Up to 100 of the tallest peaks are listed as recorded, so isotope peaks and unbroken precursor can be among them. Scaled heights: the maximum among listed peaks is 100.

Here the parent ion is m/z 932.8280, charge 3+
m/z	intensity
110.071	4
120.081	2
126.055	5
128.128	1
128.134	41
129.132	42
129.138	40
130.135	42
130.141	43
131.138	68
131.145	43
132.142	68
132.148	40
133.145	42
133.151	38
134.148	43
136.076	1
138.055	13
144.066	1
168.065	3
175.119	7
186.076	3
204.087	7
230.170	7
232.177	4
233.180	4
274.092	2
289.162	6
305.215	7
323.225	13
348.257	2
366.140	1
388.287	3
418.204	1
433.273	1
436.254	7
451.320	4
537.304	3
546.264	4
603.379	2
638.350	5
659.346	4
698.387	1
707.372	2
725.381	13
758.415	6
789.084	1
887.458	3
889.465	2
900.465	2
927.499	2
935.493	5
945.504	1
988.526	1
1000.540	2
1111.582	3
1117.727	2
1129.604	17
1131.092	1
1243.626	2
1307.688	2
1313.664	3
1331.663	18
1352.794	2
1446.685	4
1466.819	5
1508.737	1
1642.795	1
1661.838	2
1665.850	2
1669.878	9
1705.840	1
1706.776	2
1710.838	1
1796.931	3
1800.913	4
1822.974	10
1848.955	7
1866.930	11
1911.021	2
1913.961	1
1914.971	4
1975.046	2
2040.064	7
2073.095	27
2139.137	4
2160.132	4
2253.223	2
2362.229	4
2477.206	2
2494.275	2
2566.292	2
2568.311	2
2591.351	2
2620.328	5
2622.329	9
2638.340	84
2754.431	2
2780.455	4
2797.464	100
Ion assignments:
mz,ion
128.128,reporter ion
128.134,reporter ion
129.132,reporter ion
129.138,reporter ion
130.135,reporter ion
130.141,reporter ion
131.138,reporter ion
131.145,reporter ion
132.142,reporter ion
132.148,reporter ion
133.145,reporter ion
133.151,reporter ion
134.148,reporter ion
175.119,y1
289.162,y2
305.215,cleaved tag
418.204,y3
436.254,b1
537.304,b2
546.264,y4
638.350,b3
659.346,y5
707.372,b4-H2O
725.381,b4
758.415,y6
887.458,y7
1000.540,y8
1111.582,y9-NH3
1243.626,y10
1466.819,b8
1796.931,b11
1975.046,y14
2362.229,b16-NH3
Possible peptides: {"[+304.2071]-MTTSPPK[+304.2071]DSDQLEVIQENR": "99%"}
Modifications: a TMTpro tag on the N-terminus and a TMTpro tag on K7
Molecular formula: C106[13C]14H200N28[15N]4O41S
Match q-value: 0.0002
Observed mass: 2795.462 Da
Order not fixed by the main ion series: P6-D8, D10-Q11

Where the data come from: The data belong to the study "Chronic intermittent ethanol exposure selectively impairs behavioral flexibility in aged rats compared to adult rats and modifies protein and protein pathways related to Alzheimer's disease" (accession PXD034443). The biological source of the sample is Rattus norvegicus. Sample conditions: material: hippocampus; time: aged (70 weeks old at start); tmt mix: ethanol gavage and water gavage rats; fraction: 22. The proteins had been digested by trypsin. Note that the instrument was Q Exactive HF.